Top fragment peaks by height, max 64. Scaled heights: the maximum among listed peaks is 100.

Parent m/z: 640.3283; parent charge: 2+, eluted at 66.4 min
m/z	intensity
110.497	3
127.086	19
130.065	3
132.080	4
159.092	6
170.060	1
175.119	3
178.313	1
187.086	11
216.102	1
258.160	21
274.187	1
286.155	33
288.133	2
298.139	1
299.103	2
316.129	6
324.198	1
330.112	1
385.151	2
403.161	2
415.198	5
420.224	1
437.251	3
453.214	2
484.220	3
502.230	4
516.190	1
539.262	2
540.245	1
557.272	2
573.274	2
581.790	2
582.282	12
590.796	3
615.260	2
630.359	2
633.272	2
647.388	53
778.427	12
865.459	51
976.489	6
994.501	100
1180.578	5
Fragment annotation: 175.119 (y1 +R), 274.187 (y2 +V), 437.251 (y3 +Y), 647.388 (y5 +PI), 324.198 (y5++), 778.427 (y6 +M), 865.459 (y7 +S), 994.501 (y8 +E), 1180.578 (y9 +W), 590.796 (y9++), 286.155 (b2 +VW), 415.198 (b3 +E), 502.230 (b4 +S), 633.272 (b5 +M), 420.224 (y3-NH3), 630.359 (y5-NH3), 976.489 (y8-H2O), 581.790 (y9-H2O++), 582.282 (y9-NH3++), 484.220 (b4-H2O), 615.260 (b5-H2O), 258.160 (a2), 288.133 (int(WE-CO)), 316.129 (int(WE)), 385.151 (int(WES-H2O)), 403.161 (int(WES)), 159.092 (imm(W))
Top candidate: VWESMPIYVR (99%)
Modifications: none; Calculated mass: 1278.6431 Da; Precursor mass error: -0.8 ppm; Intensity explained: 85%; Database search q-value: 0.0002; Measured neutral mass: 1278.642 Da

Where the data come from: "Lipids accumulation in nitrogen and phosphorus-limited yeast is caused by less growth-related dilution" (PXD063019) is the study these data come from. The study covers Yarrowia lipolytica and Rhodotorula toruloides. The sample: strain: IFO0880; material: cells; method: label-free data-dependent acquisition, Orbitrap Fusion Lumos. The digest was prepared with trypsin. Spectra were acquired by HCD fragmentation.